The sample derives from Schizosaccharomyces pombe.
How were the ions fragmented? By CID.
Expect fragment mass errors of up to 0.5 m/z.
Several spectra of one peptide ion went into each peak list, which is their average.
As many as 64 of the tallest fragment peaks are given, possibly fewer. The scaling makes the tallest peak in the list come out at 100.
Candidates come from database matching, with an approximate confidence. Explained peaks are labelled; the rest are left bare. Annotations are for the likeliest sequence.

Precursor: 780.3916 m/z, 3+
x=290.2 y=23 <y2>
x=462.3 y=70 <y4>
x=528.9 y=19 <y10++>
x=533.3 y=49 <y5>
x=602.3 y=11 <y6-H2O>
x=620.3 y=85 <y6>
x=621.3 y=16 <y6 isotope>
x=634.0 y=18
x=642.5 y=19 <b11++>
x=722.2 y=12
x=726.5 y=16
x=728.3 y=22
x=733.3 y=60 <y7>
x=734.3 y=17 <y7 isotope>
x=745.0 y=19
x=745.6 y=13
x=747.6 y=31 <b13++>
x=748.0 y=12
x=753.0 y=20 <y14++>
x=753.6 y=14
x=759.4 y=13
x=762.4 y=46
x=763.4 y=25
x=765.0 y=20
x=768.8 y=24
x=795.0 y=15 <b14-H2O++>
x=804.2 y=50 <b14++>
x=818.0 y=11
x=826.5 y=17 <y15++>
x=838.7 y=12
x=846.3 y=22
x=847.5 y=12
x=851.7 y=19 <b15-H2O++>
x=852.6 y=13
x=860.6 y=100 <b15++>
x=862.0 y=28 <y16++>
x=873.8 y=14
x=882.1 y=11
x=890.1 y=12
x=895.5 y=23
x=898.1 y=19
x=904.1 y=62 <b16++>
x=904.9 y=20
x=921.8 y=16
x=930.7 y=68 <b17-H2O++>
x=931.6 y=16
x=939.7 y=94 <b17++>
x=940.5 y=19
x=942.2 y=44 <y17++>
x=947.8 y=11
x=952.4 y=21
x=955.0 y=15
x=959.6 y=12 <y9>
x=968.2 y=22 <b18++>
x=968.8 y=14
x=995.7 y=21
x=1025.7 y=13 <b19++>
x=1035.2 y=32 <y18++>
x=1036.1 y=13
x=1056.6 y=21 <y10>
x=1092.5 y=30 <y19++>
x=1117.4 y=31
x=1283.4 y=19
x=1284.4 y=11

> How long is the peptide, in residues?
The peptide is 21 residues long.

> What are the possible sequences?
GVNWC(+57.02)AFHPTLPLILSAGDDR (0.99)